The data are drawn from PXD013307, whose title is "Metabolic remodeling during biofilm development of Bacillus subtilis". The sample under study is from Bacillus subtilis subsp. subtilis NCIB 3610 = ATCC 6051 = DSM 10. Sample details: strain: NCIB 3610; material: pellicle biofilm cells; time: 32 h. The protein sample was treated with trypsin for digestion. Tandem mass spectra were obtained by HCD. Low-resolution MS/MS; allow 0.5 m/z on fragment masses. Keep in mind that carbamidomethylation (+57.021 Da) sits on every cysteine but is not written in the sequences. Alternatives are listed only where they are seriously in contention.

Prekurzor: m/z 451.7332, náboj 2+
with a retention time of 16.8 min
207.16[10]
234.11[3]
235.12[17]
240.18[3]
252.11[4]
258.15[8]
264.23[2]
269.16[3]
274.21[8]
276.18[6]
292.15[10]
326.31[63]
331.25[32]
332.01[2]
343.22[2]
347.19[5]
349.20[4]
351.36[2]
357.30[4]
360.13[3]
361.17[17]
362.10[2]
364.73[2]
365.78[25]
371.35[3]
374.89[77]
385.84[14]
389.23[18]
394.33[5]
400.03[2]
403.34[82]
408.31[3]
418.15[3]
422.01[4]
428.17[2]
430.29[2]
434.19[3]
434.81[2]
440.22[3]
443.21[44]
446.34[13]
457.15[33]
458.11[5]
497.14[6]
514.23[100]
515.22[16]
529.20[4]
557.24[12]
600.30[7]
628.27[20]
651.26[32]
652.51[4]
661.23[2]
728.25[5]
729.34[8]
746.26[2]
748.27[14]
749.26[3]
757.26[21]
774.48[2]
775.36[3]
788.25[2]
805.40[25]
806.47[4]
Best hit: PGPHGPGQR [0.99]
Calculated mass: 901.4518 Da; Precursor mass error: -0.0 ppm; Intensity explained: 63%; Protein match: Small ribosomal subunit protein uS4 (rpsD, P21466); Protein's organism: Bacillus subtilis; Observed mass: 901.452 Da; Cleavage: one end was not made by the enzyme; Residues the ladder does not order: none
Marked peaks: 234.11: b3-H2O+, 252.11: b3+, 326.31: y6++, 343.22: y3-NH3+, 360.13: y3+, 361.17: a4+, 374.89: y7++, 389.23: b4+, 403.34: y8++, 428.17: b5-H2O+, 440.22: y4-NH3+, 446.34: b5+, 457.15: y4+, 458.11: y4+ M+1, 514.23: y5+, 515.22: y5+ M+1, 600.30: b7+, 651.26: y6+, 728.25: b8+, 748.27: y7+, 749.26: y7+ M+1, 805.40: y8+, 806.47: y8+ M+1